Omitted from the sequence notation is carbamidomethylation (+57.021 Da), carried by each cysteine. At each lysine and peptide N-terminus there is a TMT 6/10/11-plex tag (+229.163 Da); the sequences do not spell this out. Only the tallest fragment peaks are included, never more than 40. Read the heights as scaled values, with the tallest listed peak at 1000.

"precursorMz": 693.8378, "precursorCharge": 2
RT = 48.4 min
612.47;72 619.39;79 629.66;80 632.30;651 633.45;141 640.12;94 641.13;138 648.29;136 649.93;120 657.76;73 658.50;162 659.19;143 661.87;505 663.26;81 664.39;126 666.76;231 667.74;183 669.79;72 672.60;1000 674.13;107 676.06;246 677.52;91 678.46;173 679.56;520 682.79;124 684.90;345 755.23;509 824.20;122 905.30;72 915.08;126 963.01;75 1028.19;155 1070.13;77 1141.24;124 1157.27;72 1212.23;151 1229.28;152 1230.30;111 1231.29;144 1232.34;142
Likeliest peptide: SCYDCILAR (prob. 0.99)
Mass error: -1.7 ppm
Cleavages seen: 7 of 8
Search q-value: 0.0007
Residues whose order the peaks leave open: C2-Y3
Annotated peaks: 632.30 [y5]; 633.45 [y5 M+1]; 640.12 [b3]; 684.90 [prec-H2O 2+]; 755.23 [b4]; 915.08 [b5]; 1028.19 [b6]; 1070.13 [y8]; 1141.24 [b7]; 1212.23 [b8]

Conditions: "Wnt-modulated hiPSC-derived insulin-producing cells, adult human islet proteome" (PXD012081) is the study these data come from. The analysed material came from Homo sapiens. Proteolysis was carried out with trypsin. Instrument: Orbitrap Fusion (fragmentation by CID). The fragment scans are low resolution (about ±0.5 m/z).